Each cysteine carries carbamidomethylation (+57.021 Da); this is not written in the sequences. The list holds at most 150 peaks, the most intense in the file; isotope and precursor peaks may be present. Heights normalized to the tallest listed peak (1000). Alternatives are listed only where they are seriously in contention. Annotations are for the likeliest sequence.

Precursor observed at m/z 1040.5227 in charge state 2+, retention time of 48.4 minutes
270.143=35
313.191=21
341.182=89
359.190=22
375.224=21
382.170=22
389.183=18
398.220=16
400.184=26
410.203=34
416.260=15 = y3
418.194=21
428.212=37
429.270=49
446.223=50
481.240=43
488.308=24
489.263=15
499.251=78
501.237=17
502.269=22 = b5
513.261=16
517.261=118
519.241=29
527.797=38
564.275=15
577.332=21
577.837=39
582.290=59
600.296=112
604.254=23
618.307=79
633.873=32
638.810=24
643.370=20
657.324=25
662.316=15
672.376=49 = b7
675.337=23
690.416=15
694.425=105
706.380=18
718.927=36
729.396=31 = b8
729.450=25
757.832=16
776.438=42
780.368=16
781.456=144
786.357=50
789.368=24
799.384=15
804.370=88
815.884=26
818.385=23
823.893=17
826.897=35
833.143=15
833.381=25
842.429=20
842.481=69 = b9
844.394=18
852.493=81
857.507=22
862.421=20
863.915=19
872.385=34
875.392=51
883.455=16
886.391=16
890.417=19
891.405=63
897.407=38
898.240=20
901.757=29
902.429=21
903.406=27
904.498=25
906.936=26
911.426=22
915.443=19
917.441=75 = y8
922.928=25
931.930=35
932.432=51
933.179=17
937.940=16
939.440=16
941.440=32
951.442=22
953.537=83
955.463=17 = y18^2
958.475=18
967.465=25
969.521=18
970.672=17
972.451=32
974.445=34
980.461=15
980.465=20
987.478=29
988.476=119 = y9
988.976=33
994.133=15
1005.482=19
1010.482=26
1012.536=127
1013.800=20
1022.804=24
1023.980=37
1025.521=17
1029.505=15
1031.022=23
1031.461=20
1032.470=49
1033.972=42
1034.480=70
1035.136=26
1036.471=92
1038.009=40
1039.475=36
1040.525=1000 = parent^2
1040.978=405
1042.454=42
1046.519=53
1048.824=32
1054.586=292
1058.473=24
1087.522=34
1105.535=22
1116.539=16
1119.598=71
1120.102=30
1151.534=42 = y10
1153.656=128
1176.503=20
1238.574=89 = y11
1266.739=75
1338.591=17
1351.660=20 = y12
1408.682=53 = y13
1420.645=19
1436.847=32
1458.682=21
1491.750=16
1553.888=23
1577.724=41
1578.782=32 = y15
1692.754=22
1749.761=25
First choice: IGAIM[+15.9949]GLGISYAGSQNDQIR (90%)
Mods: oxidation on M5; Calculated mass: 2079.0419 Da; Error: -5.3 ppm; Matched intensity: 23%; Backbone bonds with an ion: 9 of 19; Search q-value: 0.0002; Protein: 26S proteasome non-ATPase regulatory subunit 2 homolog A (RPN1A, Q9SIV2); Residues: 484-503; Species: Arabidopsis thaliana; Neutral mass: 2079.031 Da; Residues whose order the peaks leave open: I1-G2, A3-M5, G6-L7, G13-D17, Q18-R20

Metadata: The sample was taken from Arabidopsis thaliana. Conditions of this sample: extract: IgG bead affinity purification, in-gel tryptic digest. Proteins were digested with trypsin. These spectra were measured on maXis.